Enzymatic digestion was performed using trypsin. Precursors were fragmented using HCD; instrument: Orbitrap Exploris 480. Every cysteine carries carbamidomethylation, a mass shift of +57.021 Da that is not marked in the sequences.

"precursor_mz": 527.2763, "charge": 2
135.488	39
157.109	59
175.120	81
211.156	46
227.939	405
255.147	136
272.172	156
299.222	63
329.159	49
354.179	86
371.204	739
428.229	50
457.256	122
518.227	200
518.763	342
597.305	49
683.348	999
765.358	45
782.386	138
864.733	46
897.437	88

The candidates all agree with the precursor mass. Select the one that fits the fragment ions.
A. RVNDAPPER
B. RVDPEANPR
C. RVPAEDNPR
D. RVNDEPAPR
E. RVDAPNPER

It is B, RVDPEANPR. Matched b and y ions by option: 2 for A, 8 for B, 4 for C, 4 for D and 4 for E.

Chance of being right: 0.99
Interpreted peaks: 683.348 [y6], 371.204 [b3], 518.763 [precursor-NH3++], 272.172 [y2], 782.386 [b7], 255.147 [y2-NH3], 457.256 [y4], 897.437 [y8], 354.179 [b3-NH3], 175.120 [y1], 157.109 [y1-H2O], 597.305 [b5], 765.358 [b7-NH3]